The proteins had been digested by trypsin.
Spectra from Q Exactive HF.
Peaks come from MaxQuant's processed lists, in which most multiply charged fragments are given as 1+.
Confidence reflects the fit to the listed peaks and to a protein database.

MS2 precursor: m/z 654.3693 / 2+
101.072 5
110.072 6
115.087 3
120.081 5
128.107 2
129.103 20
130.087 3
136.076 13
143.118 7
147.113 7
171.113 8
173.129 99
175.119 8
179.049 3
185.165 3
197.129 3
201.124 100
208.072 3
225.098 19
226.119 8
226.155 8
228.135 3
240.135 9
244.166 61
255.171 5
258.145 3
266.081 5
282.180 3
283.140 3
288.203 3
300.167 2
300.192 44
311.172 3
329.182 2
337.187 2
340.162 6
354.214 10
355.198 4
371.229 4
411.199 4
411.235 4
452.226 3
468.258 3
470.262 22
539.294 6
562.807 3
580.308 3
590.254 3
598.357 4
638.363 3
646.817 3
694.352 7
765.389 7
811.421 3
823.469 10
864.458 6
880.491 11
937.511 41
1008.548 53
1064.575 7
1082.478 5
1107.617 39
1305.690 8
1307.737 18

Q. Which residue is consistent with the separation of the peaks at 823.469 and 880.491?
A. The two peaks differ by 57.022; this matches glycine (G), residue mass 57.021.

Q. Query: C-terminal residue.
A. Lysine, symbol K.

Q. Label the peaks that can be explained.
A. imm(Q) = 101.072, y1-H2O = 129.103, y1-NH3 = 130.087, internal VA-CO = 143.118, y1 = 147.113, internal VA = 171.113, a2 = 173.129, b2 = 201.124, internal PQ = 226.119, y2-H2O = 226.155, internal VAG = 228.135, y2 = 244.166, b3-H2O = 282.180, internal GPQ = 283.140, b3 = 300.192, internal GGPQ = 340.162, internal PQK = 354.214, y3-H2O = 355.198, b4 = 371.229, internal GPQK = 411.235, y4 = 470.262, internal PQKPE = 580.308, y5 = 598.357, y7 = 823.469, y8 = 880.491, y9 = 937.511, y10 = 1008.548, b11 = 1064.575, y11 = 1107.617, precursor = 1307.737

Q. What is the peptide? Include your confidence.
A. SIVAGGPQKPEPK (firm)

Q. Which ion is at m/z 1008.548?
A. That's y10 at m/z 1008.548, in other words the last 10 residues (AGGPQKPEPK), charge 1+.

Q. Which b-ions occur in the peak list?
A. b2, b3, b4 and b11.